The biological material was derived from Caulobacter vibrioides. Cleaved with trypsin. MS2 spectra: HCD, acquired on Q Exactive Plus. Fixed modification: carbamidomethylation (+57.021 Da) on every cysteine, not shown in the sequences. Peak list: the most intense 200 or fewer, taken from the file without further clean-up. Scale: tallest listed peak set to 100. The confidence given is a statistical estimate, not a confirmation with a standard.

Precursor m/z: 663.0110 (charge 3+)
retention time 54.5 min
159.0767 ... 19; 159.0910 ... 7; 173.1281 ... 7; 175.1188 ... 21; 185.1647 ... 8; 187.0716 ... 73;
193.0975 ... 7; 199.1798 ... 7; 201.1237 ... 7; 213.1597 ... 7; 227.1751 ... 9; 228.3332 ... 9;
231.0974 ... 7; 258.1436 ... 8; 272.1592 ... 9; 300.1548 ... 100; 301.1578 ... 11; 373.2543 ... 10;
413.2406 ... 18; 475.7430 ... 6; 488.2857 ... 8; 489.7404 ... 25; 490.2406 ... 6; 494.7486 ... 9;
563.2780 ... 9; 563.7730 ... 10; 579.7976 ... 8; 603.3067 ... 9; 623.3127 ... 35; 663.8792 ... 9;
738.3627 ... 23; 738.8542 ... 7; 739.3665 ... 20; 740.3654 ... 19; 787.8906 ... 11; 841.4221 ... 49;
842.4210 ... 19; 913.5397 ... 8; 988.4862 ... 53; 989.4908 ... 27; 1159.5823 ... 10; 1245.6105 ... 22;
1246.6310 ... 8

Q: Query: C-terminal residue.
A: Residue: arginine (R).

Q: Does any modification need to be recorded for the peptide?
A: Modifications to report: none.

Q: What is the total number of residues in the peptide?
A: Its length is 18 residues.

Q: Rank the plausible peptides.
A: DALLVTESGIFTHDDVVR
Match probability: 0.99
Other contenders: none in contention

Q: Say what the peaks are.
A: a2 at 159.08, int(VT-CO) at 173.13, y1 at 175.12, int(LV-CO) at 185.16, b2 at 187.07, int(LL-CO) at 199.18, int(VT) at 201.12, int(LV) at 213.16, int(LL) at 227.18, int(TE) at 231.10, int(SGI) at 258.14, a3 at 272.16, b3 at 300.15, b3 M+1 at 301.16, y3 at 373.25, b4 at 413.24, y4 at 488.29, y8²⁺ at 494.75, y10²⁺ at 579.80, y5 at 603.31, y11²⁺ at 623.31, y13²⁺ at 738.36, y14²⁺ at 787.89, y7 at 841.42, y7 M+1 at 842.42, y8 at 988.49, y8 M+1 at 989.49, y11 at 1245.61

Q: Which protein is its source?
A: Indole-3-glycerol phosphate synthase (trpC, B8GWP9), residues 215 to 232.